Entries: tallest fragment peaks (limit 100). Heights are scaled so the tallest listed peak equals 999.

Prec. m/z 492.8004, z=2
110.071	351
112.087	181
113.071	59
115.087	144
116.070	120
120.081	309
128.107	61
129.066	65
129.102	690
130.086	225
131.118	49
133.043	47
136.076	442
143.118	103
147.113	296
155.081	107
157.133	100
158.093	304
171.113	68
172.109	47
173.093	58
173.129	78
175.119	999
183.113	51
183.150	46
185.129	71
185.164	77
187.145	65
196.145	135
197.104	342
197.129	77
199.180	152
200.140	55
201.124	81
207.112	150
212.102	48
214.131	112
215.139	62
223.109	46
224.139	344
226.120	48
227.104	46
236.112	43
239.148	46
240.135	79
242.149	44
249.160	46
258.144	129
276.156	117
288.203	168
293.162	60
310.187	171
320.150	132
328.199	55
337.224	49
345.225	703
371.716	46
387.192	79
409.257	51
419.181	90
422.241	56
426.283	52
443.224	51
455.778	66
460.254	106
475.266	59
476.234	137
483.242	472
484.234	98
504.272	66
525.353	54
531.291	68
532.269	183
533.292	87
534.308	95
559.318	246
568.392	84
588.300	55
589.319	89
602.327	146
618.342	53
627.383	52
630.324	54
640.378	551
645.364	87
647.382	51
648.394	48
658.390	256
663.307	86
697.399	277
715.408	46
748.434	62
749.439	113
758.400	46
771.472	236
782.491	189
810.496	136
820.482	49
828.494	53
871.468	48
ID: GRLVVDGLR
Confidence: 99%
Mods: none
Calculated monoisotopic mass: 983.5876 Da
Cleavages seen: 7 of 8
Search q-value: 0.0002
Taxon: Homo sapiens
Observed mass: 983.586 Da
Stretches of unproven order: G1-R2
Fragment ions: y1 = 175.119; y3 = 345.225; b6 = 640.378; b2-17 = 197.104; y1-17 = 158.093; b7 = 697.399; y6 = 658.390; y5 = 559.318; y7 = 771.472; Imm-R-17 = 112.087; b3-17 = 310.187; y2 = 288.203; b2 = 214.131; y4 = 460.254; y8-17(2+) = 455.778; y3-17 = 328.199; b5 = 525.353; b4 = 426.283; y4-17 = 443.224; b4-17 = 409.257

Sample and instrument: organism=Homo sapiens. Sample details: material: integrin adhesion complexes from keratinocytes; time: 72 h culture; extract: DTBP-crosslinked integrin adhesion complex isolation, in-gel trypsin digestion. Enzyme: trypsin. Acquisition was done on Q Exactive HF.